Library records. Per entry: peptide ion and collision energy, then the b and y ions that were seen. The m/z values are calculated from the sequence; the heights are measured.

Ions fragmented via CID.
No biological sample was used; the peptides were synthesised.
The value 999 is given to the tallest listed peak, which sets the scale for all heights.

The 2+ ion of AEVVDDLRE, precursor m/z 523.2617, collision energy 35
201.0870 470 b2
300.1554 450 b3
304.1616 130 y2
324.1534 20 y5++
373.6876 20 y6++
399.2238 300 b4
417.2456 150 y3
423.2218 220 y7++
449.7351 250 b8++
487.7431 90 y8++
514.2507 579 b5
532.2725 200 y4
629.2777 400 b6
647.2995 919 y5
742.3618 110 b7
746.3679 999 y6
845.4363 819 y7
898.4629 250 b8

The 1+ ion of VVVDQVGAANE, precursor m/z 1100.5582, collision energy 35
413.2395 30 b4
461.1991 30 y5
541.2980 120 b5
560.2675 140 y6
640.3665 430 b6
688.3260 70 y7
697.3879 80 b7
768.4250 539 b8
803.3530 110 y8
839.4622 999 b9
902.4214 140 y9
953.5051 629 b10

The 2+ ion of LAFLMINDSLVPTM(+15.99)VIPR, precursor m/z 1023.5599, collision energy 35
385.2558 20 y3
484.3242 10 y4
631.3596 20 y5
689.4055 20 b6
735.9029 40 y13++
803.4484 20 b7
829.4600 999 y7
918.4753 20 b8
928.5284 210 y8
1005.5074 220 b9
1041.6125 20 y9
1118.5914 70 b10
1128.6445 30 y10
1217.6599 539 b11
1243.6715 30 y11
1357.7144 30 y12
1470.7985 20 y13
1601.8390 10 y14
1661.8641 20 b15
1774.9481 60 b16

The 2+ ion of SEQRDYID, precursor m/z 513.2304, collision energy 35
217.0819 58 b2
247.1288 139 y2
251.1244 12 b4++
345.1405 23 b3
390.1696 163 b6++
405.1931 23 y6++
410.1922 81 y3
446.7116 999 b7++
469.7143 23 y7++
501.2416 128 b4
616.2686 46 b5
681.3203 46 y5
779.3318 441 b6
809.3788 116 y6
892.4159 244 b7

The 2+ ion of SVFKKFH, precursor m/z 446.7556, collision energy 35
156.0768 120 y1
187.1077 110 b2
303.1452 90 y2
334.1761 30 b3
353.7054 999 y5++
369.2209 90 b6++
403.2396 110 y6++
431.2401 290 y3
462.2711 10 b4
559.3351 210 y4
590.3661 80 b5
706.4035 509 y5
737.4344 100 b6

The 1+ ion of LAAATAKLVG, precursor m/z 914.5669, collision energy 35
416.2867 20 y4
428.2504 20 b5
487.3239 10 y5
499.2875 70 b6
588.3715 10 y6
627.3824 100 b7
659.4086 20 y7
730.4457 20 y8
740.4665 549 b8
801.4828 10 y9
839.5349 999 b9

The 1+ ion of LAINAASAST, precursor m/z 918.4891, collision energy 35
365.1667 10 y4
412.2554 30 b4
436.2038 20 y5
483.2926 70 b5
507.2409 40 y6
554.3297 250 b6
621.2839 90 y7
641.3617 170 b7
712.3988 609 b8
734.3679 470 y8
799.4308 999 b9
805.4050 30 y9